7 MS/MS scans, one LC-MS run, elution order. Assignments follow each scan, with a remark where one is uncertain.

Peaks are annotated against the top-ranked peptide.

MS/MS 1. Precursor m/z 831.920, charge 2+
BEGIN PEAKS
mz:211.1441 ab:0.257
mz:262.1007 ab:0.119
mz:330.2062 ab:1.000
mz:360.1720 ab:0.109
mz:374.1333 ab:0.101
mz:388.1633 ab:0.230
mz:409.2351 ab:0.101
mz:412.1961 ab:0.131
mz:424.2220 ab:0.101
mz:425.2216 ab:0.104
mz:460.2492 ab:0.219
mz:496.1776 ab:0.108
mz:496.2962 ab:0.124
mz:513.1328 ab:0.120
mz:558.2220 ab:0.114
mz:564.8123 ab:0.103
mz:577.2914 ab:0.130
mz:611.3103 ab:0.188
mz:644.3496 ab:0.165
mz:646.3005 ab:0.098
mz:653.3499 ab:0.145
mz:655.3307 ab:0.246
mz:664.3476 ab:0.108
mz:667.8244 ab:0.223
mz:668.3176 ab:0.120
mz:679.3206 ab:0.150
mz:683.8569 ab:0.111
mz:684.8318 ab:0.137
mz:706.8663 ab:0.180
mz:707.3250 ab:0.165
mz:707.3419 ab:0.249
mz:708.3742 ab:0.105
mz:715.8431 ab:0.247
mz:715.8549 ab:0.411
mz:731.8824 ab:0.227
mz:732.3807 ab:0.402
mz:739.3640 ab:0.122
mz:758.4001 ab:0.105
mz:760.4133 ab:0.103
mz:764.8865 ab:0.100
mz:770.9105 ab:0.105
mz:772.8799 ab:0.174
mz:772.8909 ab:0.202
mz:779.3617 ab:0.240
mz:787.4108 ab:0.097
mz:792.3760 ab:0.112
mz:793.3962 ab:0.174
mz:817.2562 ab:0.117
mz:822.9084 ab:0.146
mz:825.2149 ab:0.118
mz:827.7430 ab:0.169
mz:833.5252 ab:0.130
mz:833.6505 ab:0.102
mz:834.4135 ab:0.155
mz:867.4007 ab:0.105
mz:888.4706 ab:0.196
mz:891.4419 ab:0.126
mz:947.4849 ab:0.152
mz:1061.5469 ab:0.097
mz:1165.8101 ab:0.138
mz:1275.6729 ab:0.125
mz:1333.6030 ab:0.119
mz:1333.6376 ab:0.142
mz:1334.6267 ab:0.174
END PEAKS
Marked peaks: y(3) +PLT (330.2062) | y(12) (1275.6729) | b(3) +MQQ (388.1633) | b(6) +PAV (655.3307) | b(7) +H (792.3760) | b(8) +V (891.4419) | b(12) (1333.6376) | b(13)(2+) +P (715.8431) | b(13)-NH3(2+) (707.3250) | a(3) (360.1720) | precursor-H2O(2+) (822.9084)
Top candidate: MQQPAVHVQGQEPLT
Probability: 0.90
From protein: Polyadenylate-binding protein 1 (Pabpc1, P29341)
Observed mass: 1661.825 Da
Residues whose order the peaks leave open: M1-Q3, P4-V6, Q9-E12, L14-T15

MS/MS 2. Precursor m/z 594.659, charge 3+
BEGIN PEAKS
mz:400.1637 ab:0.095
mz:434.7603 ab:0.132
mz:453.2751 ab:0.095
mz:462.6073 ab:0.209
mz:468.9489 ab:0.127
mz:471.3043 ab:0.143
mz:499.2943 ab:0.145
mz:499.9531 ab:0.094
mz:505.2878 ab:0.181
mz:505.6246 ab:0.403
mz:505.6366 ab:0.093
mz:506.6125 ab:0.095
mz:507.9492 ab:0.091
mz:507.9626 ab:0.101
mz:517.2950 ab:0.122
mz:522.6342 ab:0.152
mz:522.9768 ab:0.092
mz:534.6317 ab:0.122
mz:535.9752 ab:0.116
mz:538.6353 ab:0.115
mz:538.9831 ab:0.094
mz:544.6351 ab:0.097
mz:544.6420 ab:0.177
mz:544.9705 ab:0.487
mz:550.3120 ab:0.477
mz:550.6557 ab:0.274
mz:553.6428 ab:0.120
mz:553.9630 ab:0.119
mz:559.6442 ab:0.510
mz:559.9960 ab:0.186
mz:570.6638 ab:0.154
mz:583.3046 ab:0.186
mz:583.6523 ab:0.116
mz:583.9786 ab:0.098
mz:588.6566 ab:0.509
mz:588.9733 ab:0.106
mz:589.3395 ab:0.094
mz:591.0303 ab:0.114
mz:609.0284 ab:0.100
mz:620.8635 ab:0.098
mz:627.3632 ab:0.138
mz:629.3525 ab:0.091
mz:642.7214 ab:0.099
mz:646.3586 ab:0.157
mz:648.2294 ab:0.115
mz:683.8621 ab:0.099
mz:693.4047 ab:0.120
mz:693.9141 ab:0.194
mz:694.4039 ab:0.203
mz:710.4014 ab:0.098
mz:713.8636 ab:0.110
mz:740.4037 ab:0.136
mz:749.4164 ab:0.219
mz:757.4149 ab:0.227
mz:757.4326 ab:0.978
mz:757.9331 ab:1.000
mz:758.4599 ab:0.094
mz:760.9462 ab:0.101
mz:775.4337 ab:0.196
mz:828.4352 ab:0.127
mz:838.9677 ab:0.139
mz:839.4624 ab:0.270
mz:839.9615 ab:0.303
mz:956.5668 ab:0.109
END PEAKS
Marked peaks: y(11)(2+) (713.8636) | b(4) (471.3043) | b(7)(2+) +FHL (434.7603) | b(11)(2+) (693.4047) | b(12)(2+) +Q (757.4326) | b(13)(2+) +Y (838.9677) | b(4)-H2O (453.2751) | precursor-H2O(3+) (588.6566) | precursor-NH3(3+) (588.9733) | b(12)(2+) isotope (757.9331) | b(13)(2+) isotope (839.4624) | b(13)(2+) 2nd isotope (839.9615)
Top candidate: KVKDFHLKFLEQYS
Probability: 0.90
From protein: Alanine aminotransferase 2 (Gpt2, Q8BGT5)
Observed mass: 1780.955 Da
Residues whose order the peaks leave open: K1-K3, F5-L7, K8-E11

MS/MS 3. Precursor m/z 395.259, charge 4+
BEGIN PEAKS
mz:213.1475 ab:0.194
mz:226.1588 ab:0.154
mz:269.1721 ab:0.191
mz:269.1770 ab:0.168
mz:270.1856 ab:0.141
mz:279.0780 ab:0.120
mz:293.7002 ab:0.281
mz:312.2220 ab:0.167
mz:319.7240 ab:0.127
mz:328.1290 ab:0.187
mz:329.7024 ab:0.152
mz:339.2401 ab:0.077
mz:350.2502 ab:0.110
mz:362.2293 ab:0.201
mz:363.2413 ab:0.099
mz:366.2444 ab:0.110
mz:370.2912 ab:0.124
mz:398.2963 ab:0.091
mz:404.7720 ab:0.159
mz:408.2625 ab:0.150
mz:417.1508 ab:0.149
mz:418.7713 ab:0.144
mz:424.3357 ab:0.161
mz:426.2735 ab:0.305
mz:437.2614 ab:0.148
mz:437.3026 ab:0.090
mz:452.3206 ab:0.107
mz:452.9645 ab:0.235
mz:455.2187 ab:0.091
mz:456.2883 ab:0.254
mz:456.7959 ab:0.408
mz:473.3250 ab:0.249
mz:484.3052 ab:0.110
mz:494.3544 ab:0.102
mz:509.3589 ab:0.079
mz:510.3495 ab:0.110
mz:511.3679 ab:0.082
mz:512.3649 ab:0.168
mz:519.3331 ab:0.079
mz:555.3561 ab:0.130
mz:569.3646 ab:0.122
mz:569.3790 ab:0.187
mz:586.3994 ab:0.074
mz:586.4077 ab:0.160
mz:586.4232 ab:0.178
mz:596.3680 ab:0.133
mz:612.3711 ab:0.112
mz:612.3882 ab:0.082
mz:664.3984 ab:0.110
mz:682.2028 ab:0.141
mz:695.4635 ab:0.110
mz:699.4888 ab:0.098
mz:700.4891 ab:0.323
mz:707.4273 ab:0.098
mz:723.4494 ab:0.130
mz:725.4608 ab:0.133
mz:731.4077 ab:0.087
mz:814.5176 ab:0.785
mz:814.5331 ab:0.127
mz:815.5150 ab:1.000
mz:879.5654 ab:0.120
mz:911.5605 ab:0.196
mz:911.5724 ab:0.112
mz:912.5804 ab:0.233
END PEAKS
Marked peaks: y(4) (473.3250) | y(5) +L (586.4077) | y(5)(2+) (293.7002) | y(6) +I (699.4888) | y(6)(2+) (350.2502) | y(7) +D (814.5176) | y(8) +P (911.5724) | y(8)(2+) (456.2883) | y(10)(2+) +IL (569.3646) | y(13)(2+) +SPK (725.4608) | b(12)(2+) (695.4635) | y(5)-NH3 (569.3790) | b(5)-NH3(2+) (269.1721) | int. PKI (339.2401) | int. SPKI (426.2735) | int. PDILRK (723.4494)
Top candidate: KSPKILPDILRKIG
Probability: 0.99
From protein: Cystathionine beta-synthase (Cbs, Q91WT9)
Observed mass: 1577.007 Da
Residues whose order the peaks leave open: S2-K4, R11-K12, I13-G14

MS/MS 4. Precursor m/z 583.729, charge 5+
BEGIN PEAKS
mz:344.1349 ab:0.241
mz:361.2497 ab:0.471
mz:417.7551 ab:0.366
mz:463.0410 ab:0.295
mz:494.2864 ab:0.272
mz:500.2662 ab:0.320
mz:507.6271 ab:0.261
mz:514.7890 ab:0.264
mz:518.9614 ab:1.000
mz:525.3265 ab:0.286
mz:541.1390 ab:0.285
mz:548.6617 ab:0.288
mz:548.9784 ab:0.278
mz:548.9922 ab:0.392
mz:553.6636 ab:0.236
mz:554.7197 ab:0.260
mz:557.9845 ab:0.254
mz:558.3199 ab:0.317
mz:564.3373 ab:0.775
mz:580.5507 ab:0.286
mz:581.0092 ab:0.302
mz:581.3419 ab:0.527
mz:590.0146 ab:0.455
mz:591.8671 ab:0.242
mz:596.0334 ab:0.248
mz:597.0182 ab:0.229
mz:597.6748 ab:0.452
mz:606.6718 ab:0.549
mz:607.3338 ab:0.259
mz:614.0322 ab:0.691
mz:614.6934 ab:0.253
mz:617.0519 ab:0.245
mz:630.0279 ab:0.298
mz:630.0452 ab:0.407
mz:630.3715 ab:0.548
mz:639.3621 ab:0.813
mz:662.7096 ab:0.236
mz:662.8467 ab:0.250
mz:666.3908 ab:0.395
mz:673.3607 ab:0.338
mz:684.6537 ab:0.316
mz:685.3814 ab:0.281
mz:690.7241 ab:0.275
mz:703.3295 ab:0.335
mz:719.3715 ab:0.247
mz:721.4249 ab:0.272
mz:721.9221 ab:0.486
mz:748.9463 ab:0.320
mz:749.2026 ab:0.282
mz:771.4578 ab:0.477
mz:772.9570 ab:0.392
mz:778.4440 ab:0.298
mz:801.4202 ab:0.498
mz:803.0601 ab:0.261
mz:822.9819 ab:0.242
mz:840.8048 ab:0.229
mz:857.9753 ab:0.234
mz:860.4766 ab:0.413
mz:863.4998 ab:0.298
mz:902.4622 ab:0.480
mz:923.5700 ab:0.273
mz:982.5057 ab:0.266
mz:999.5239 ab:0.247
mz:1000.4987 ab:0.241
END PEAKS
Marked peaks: y(3) +TLK (361.2497) | y(6) +NYY (801.4202) | y(7) +T (902.4622) | y(8) +P (999.5239) | y(8)(2+) (500.2662) | b(8)(2+) (514.7890) | b(9)(2+) +V (564.3373) | b(12)(2+) +VSK (721.4249) | b(16)(3+) (639.3621) | y(8)-NH3 (982.5057) | y(11)-H2O(2+) (662.8467) | b(13)-NH3(2+) (778.4440)
Top candidate: VRRKQQMTVVSKMPFVPTNYYTLK
Probability: 0.90
From protein: Aminomethyltransferase, mitochondrial (Amt, Q8CFA2)
Observed mass: 2913.609 Da
Residues whose order the peaks leave open: V1-T8, V10-K12, M13-V16, N19-Y21, T22-K24

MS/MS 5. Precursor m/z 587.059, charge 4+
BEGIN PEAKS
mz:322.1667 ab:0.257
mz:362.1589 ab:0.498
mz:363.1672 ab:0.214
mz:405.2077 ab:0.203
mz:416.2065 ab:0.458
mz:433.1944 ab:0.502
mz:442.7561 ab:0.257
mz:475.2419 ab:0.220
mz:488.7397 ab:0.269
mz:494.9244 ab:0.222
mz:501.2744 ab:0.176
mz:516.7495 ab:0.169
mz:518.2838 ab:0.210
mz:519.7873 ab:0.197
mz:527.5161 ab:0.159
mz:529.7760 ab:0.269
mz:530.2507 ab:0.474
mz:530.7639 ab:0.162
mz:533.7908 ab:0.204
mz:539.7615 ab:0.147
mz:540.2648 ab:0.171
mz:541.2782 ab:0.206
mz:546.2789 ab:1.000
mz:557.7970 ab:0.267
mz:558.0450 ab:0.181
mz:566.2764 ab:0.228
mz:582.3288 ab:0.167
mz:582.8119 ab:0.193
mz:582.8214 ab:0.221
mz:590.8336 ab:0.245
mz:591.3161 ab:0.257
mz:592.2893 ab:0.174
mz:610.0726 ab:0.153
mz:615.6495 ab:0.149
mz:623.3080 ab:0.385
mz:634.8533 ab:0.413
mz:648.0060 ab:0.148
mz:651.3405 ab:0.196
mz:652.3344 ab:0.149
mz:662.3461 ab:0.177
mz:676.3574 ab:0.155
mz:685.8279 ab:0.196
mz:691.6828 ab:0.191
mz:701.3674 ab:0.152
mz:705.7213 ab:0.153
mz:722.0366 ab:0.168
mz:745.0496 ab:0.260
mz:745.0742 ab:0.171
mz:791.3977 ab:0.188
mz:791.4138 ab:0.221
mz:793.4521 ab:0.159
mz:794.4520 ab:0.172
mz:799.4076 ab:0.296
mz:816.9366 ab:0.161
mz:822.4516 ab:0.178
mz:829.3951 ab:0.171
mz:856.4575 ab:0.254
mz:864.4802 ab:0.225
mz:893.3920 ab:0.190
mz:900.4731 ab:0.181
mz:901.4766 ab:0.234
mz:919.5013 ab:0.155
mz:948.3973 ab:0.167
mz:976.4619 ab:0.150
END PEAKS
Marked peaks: y(7) (793.4521) | y(8) +A (864.4802) | y(9)(2+) +H (501.2744) | y(12)(2+) +PAV (634.8533) | y(17)(2+) (900.4731) | b(5) (546.2789) | b(6)(2+) +P (322.1667) | b(8) +AD (829.3951) | b(9) +F (976.4619) | b(9)(2+) (488.7397) | b(12)(2+) +TPA (623.3080) | b(10)-H2O(2+) (530.2507) | a(5) (518.2838) | int. SHH (362.1589) | int. ASHH (433.1944)
Top candidate: LASHHPADFTPAVHASLDKFLA
Probability: 0.45
Alternatives: LASHHPADFTPAVHASLDKFIA (prob. 0.45)
These differ only by I and L, which have the same mass.
Observed mass: 2344.207 Da

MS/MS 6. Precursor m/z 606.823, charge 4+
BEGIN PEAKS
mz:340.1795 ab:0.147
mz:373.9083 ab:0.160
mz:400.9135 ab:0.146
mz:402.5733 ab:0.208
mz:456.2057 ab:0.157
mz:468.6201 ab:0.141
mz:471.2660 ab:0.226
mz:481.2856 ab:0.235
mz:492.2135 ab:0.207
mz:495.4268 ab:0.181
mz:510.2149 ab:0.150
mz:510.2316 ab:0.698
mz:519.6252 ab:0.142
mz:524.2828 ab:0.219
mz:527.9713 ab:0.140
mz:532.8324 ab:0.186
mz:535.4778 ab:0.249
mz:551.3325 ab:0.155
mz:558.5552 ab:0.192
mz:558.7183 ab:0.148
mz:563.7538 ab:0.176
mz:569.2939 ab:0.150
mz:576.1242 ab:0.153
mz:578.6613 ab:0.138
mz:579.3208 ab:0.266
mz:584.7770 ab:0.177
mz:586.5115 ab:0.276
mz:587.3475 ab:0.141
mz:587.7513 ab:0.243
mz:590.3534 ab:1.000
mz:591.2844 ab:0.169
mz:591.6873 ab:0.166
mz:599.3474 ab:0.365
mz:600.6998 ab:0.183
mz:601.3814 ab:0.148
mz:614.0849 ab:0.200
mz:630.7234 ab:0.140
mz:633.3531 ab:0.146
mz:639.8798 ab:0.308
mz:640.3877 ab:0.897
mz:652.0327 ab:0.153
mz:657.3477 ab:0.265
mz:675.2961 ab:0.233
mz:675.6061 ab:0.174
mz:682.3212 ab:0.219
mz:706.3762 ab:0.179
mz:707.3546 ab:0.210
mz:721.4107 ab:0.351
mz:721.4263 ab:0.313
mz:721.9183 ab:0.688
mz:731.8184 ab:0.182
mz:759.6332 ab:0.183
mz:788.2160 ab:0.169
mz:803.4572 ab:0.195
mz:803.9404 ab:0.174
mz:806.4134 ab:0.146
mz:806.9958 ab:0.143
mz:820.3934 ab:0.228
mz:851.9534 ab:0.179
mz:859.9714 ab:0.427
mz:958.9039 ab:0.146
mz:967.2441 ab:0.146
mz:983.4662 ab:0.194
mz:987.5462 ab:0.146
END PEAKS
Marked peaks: y(9)(2+) (532.8324) | y(10)(2+) +D (590.3534) | y(11)(2+) +V (639.8798) | y(12)(2+) +Y (721.4107) | y(12)(3+) (481.2856) | y(14)(2+) +NY (859.9714) | b(5) (510.2316) | b(8) +PVN (820.3934) | b(9) +Y (983.4662) | b(5)-H2O (492.2135)
Top candidate: IHSGDPVNYYVDTAVRHVLLR
Probability: 0.90
From protein: Small ribosomal subunit protein uS3 (Rps3, P62908)
Observed mass: 2423.263 Da
Residues whose order the peaks leave open: I1-D5, P6-V7, T13-R21

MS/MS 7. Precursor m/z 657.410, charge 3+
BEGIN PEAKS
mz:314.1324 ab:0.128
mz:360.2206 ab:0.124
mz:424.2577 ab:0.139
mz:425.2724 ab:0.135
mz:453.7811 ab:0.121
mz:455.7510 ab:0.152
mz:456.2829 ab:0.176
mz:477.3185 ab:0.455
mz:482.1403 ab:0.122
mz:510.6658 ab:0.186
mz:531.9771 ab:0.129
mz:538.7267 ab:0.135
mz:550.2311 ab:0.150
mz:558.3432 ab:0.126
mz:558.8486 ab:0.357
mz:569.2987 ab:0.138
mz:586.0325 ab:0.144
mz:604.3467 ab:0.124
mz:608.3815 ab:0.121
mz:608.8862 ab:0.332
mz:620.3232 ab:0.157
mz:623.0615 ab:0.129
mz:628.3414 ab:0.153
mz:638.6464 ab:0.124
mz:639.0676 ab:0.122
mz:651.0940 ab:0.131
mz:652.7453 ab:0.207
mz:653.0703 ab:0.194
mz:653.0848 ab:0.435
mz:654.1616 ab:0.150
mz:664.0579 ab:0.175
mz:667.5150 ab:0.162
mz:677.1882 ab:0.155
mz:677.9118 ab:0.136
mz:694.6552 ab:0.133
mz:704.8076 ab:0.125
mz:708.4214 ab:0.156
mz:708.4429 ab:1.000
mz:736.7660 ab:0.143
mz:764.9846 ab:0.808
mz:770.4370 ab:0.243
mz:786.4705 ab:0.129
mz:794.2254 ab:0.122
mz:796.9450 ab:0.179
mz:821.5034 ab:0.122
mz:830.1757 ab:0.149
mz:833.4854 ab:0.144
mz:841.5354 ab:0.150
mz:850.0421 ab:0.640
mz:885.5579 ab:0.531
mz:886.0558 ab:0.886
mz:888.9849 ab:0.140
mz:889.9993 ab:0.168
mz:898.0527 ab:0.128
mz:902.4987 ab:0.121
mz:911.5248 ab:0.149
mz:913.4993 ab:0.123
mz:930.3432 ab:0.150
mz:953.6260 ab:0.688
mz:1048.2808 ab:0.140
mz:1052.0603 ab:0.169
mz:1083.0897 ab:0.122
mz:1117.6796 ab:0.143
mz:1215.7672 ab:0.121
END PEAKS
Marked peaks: y(8) (953.6260) | y(8)(2+) (477.3185) | y(9)(2+) +Y (558.8486) | y(10) +V (1215.7672) | y(10)(2+) (608.3815) | y(12)(2+) +TV (708.4429) | y(13)(2+) +L (764.9846) | y(15)(2+) +GL (850.0421) | y(16)(2+) +A (885.5579) | y(15)-NH3(2+) (841.5354) | b(5)-H2O (424.2577) | y(16)(2+) isotope (886.0558)
Top candidate: SLAGLLTVVYPQLKLKAR
Probability: 0.90
From protein: Peroxisomal membrane protein 11A (Pex11a, Q9Z211)
Observed mass: 1969.208 Da
Residues whose order the peaks leave open: S1-L2, G4-L5, T7-V8, P11-R18

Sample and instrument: The material is from Mus musculus. Peptides analyzed as is, no protease digest. Spectra from timsTOF HT.